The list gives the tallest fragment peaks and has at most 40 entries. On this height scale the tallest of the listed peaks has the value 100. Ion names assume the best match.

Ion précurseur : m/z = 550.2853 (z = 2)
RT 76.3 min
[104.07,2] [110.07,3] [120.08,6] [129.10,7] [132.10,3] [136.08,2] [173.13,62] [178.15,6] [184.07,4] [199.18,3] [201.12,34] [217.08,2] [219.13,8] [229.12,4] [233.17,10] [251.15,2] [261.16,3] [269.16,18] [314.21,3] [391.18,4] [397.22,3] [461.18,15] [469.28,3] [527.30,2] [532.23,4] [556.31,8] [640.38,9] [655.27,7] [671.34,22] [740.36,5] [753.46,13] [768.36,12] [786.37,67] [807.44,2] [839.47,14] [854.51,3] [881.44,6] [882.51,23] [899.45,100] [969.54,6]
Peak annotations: 132.10 y1; 269.16 y2; 469.28 y4; 556.31 y5; 671.34 y6; 786.37 y7; 899.45 y8; 201.12 b2; 314.21 b3; 251.15 y2-18; 768.36 y7-18; 881.44 y8-18; 173.13 a2; 229.12 LD internal; 110.07 immonium H
Plausible peptides:
1) SLLDDSSLHL	99%
Modified residues: none
Formula: C47H78N12O18
Monoisotopic mass: 1098.5557 Da
Explained intensity: 68%
Bond coverage: 7 of 9
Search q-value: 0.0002
From protein: Lethal(2) giant larvae protein homolog 1 (LLGL1, Q15334)
Protein positions: 92-101
Measured neutral mass: 1098.556 Da
Stretches of unproven order: S1-L2, S7-L8

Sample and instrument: Sample from Homo sapiens. The sample: strain: HCT116; material: colon cancer cells. Note that the peptides were measured with no protease digestion. Data acquired on Orbitrap Fusion Lumos.